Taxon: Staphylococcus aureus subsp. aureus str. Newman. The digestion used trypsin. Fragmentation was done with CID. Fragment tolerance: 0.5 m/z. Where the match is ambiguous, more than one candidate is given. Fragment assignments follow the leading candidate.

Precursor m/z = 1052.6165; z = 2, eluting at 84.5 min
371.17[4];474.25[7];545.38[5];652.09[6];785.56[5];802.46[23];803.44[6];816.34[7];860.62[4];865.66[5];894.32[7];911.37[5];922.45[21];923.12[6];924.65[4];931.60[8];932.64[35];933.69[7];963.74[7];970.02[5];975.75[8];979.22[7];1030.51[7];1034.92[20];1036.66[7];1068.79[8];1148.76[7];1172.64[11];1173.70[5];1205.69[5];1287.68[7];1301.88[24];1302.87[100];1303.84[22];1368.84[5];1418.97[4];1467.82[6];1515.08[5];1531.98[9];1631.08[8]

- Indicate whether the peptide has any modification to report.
  Yes, as follows: a heavy SILAC label on K11 and a heavy SILAC label on K21.

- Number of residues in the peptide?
  Length: 21 residues.

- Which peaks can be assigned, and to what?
  932.64 y10, 1068.79 y11 +K(+8), 1205.69 y12 +H, 1302.87 y13 +P, 652.09 y13(2+), 1531.98 y15 +ND, 1631.08 y16 +V, 865.66 y17(2+) +V, 894.32 y18(2+) +G, 922.45 y19(2+) +G, 979.22 y20(2+) +I, 474.25 b5, 802.46 b8 +VND, 1036.66 b10 +PH, 1172.64 b11 +K(+8), 1368.84 b13 +PV, 1467.82 b14 +V, 975.75 b20(2+), 785.56 b8-NH3, 545.38 a6, 803.44 b8 M+1, 933.69 y10 M+1, 1173.70 b11 M+1, 1303.84 y13 M+1

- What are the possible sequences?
  FIGGVVNDPHK(+8)PVVAILGGAK(+8) - 0.99

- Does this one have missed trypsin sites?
  No.

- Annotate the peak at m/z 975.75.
  m/z 975.75 corresponds to b20(2+), i.e. the first 20 residues (FIGGVVNDPHKPVVAILGGA), charge 2+.

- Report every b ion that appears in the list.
  b5, b8, b10, b11, b13, b14 and b20.